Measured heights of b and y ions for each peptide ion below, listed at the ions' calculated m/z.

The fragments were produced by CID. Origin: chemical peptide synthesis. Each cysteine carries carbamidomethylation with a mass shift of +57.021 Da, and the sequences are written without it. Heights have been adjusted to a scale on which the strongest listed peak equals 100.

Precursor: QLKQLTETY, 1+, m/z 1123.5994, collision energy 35
> 370.245: 4.00% [b3]
> 498.303: 8.00% [b4]
> 513.219: 2.00% [y4]
> 611.388: 18.99% [b5]
> 626.303: 2.00% [y5]
> 712.435: 18.99% [b6]
> 754.362: 32.01% [y6]
> 841.478: 58.01% [b7]
> 882.457: 70.02% [y7]
> 942.525: 100.00% [b8]
> 995.541: 6.00% [y8]

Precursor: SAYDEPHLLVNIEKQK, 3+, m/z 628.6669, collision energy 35
> 322.140: 1.00% [b3]
> 611.369: 4.00% [y10^2]
> 620.304: 2.00% [b11^2]
> 659.896: 7.00% [y11^2]
> 724.417: 9.00% [y12^2]
> 781.930: 34.01% [y13^2]
> 863.462: 100.00% [y14^2]
> 898.981: 2.00% [y15^2]

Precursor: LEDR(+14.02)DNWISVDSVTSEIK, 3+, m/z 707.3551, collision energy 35
> 243.134: 2.00% [b2]
> 260.197: 5.00% [y2]
> 379.177: 1.00% [b6^2]
> 382.213: 4.00% [y7^2]
> 389.239: 5.00% [y3]
> 439.727: 4.00% [y8^2]
> 472.217: 17.00% [b7^2]
> 476.271: 25.00% [y4]
> 489.261: 5.00% [y9^2]
> 528.278: 2.00% [b4]
> 528.759: 37.99% [b8^2]
> 532.777: 9.00% [y10^2]
> 572.275: 18.99% [b9^2]
> 577.319: 43.99% [y5]
> 589.319: 11.00% [y11^2]
> 621.809: 17.00% [b10^2]
> 643.305: 13.00% [b5]
> 676.388: 29.00% [y6]
> 679.323: 42.99% [b11^2]
> 682.359: 7.00% [y12^2]
> 722.839: 16.00% [b12^2]
> 739.380: 3.00% [y13^2]
> 757.348: 8.00% [b6]
> 763.420: 40.99% [y7]
> 772.373: 12.00% [b13^2]
> 796.894: 7.00% [y14^2]
> 822.897: 14.00% [b14^2]
> 866.413: 8.00% [b15^2]
> 878.447: 75.98% [y8]
> 881.952: 5.00% [y15^2]
> 930.934: 30.00% [b16^2]
> 939.466: 6.00% [y16^2]
> 943.427: 28.00% [b7]
> 977.515: 24.00% [y9]
> 987.476: 32.01% [b17^2]
> 1003.987: 5.00% [y17^2]
> 1056.511: 20.00% [b8]
> 1064.547: 100.00% [y10]
> 1143.543: 3.00% [b9]
> 1177.631: 5.00% [y11]
> 1242.611: 2.00% [b10]

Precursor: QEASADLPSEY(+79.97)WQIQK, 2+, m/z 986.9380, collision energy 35
> 329.146: 2.00% [b3]
> 388.255: 3.00% [y3]
> 487.215: 2.00% [b5]
> 516.314: 2.00% [y4]
> 602.242: 3.00% [b6]
> 629.779: 5.00% [y9^2]
> 686.321: 5.00% [y10^2]
> 702.393: 6.00% [y5]
> 715.326: 7.00% [b7]
> 743.834: 4.00% [y11^2]
> 779.353: 2.00% [y12^2]
> 812.378: 2.00% [b8]
> 822.869: 4.00% [y13^2]
> 858.387: 5.00% [y14^2]
> 899.411: 2.00% [b9]
> 922.909: 9.00% [y15^2]
> 945.423: 13.00% [y6]
> 1028.453: 2.00% [b10]
> 1074.466: 3.00% [y7]
> 1161.498: 5.00% [y8]
> 1258.550: 100.00% [y9]
> 1271.483: 1.00% [b11]
> 1371.634: 18.01% [y10]
> 1457.562: 1.00% [b12]
> 1486.661: 10.00% [y11]
> 1557.698: 3.00% [y12]
> 1585.621: 2.00% [b13]
> 1644.731: 3.00% [y13]
> 1698.705: 3.00% [b14]
> 1715.768: 2.00% [y14]

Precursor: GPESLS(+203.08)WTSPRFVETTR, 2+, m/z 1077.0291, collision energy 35
> 377.214: 14.00% [y3]
> 484.240: 2.00% [b5]
> 503.277: 1.00% [y8^2]
> 506.257: 3.00% [y4]
> 546.793: 1.00% [y9^2]
> 597.317: 1.00% [y10^2]
> 605.325: 4.00% [y5]
> 690.357: 3.00% [y11^2]
> 752.394: 12.00% [y6]
> 824.404: 2.00% [b13^2]
> 835.413: 9.00% [y12^2]
> 888.926: 1.00% [b14^2]
> 891.955: 7.00% [y13^2]
> 935.471: 100.00% [y14^2]
> 960.431: 17.00% [b7]
> 989.973: 10.00% [b16^2]
> 999.992: 20.00% [y15^2]
> 1005.548: 10.00% [y8]
> 1048.518: 4.00% [y16^2]
> 1092.580: 3.00% [y9]
> 1379.707: 3.00% [y11]
> 1401.664: 5.00% [b11]
> 1548.733: 1.00% [b12]
> 1647.801: 2.00% [b13]
> 1669.818: 1.00% [y12]
> 1776.844: 20.00% [b14]
> 1978.939: 4.00% [b16]
> 1998.977: 1.00% [y15]

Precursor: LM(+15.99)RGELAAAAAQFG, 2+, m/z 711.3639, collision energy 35
> 223.108: 2.00% [y2]
> 351.166: 7.00% [y3]
> 417.228: 1.00% [b3]
> 422.203: 6.00% [y4]
> 429.729: 2.00% [b8^2]
> 465.247: 15.00% [b9^2]
> 493.241: 7.00% [y5]
> 500.766: 39.99% [b10^2]
> 536.284: 36.01% [b11^2]
> 564.278: 22.00% [y6]
> 581.304: 2.00% [y12^2]
> 600.314: 70.02% [b12^2]
> 603.292: 15.00% [b5]
> 635.315: 9.00% [y7]
> 673.848: 100.00% [b13^2]
> 716.376: 8.00% [b6]
> 787.413: 20.00% [b7]
> 819.436: 3.00% [y9]
> 858.450: 33.01% [b8]
> 929.487: 37.01% [b9]
> 1000.524: 35.01% [b10]
> 1005.500: 2.00% [y11]
> 1071.562: 37.01% [b11]
> 1161.601: 2.00% [y12]
> 1199.620: 10.00% [b12]

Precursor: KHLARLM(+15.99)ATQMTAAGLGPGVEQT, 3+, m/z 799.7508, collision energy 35
> 248.124: 2.00% [y2]
> 360.237: 1.00% [b6^2]
> 377.167: 3.00% [y3]
> 583.827: 3.00% [b10^2]
> 630.309: 17.00% [y6]
> 649.347: 6.00% [b11^2]
> 687.331: 33.01% [y7]
> 699.871: 9.00% [b12^2]
> 719.468: 2.00% [b6]
> 735.389: 15.00% [b13^2]
> 770.908: 33.01% [b14^2]
> 855.961: 100.00% [b16^2]
> 857.436: 39.99% [y9]
> 884.471: 60.99% [b17^2]
> 928.473: 4.00% [y10]
> 932.998: 2.00% [b18^2]
> 961.509: 12.00% [b19^2]
> 999.511: 2.00% [y11]
> 1011.043: 75.98% [b20^2]
> 1066.546: 4.00% [y21^2]
> 1075.564: 52.98% [b21^2]
> 1100.558: 1.00% [y12]
> 1135.075: 1.00% [y22^2]
> 1139.593: 6.00% [b22^2]

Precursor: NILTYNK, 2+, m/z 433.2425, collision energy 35
> 228.134: 100.00% [b2]
> 261.156: 2.33% [y2]
> 341.218: 32.57% [b3]
> 376.221: 3.49% [y6^2]
> 424.219: 29.08% [y3]
> 442.266: 8.14% [b4]
> 525.267: 81.40% [y4]
> 638.351: 65.14% [y5]
> 719.372: 2.33% [b6]
> 751.435: 2.33% [y6]

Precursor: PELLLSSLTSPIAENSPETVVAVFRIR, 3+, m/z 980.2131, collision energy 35
> 340.187: 7.00% [b3]
> 453.271: 7.00% [b4]
> 566.355: 7.00% [b5]
> 591.373: 2.00% [y4]
> 653.387: 5.00% [b6]
> 687.399: 2.00% [y12^2]
> 740.419: 3.00% [b7]
> 744.420: 5.00% [y13^2]
> 808.941: 2.00% [y14^2]
> 844.460: 4.00% [y15^2]
> 853.503: 5.00% [b8]
> 901.002: 2.00% [y16^2]
> 949.528: 52.00% [y17^2]
> 954.551: 6.00% [b9]
> 959.615: 2.00% [y8]
> 993.044: 45.00% [y18^2]
> 1041.583: 3.00% [b10]
> 1043.568: 89.01% [y19^2]
> 1060.663: 1.00% [y9]
> 1100.110: 34.01% [y20^2]
> 1143.626: 45.00% [y21^2]
> 1187.142: 100.00% [y22^2]
> 1189.705: 1.00% [y10]
> 1243.684: 56.98% [y23^2]
> 1251.719: 1.00% [b12]
> 1300.226: 22.00% [y24^2]
> 1356.768: 14.00% [y25^2]
> 1382.760: 1.00% [b26^2]
> 1421.290: 2.00% [y26^2]

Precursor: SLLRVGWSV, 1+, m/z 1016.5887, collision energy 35
> 314.207: 7.00% [b3]
> 391.198: 2.00% [y3]
> 448.219: 2.00% [y4]
> 470.309: 68.99% [b4]
> 547.287: 10.00% [y5]
> 569.377: 15.00% [b5]
> 626.398: 10.00% [b6]
> 703.389: 17.00% [y6]
> 812.478: 43.99% [b7]
> 816.473: 16.00% [y7]
> 899.510: 100.00% [b8]
> 929.557: 5.00% [y8]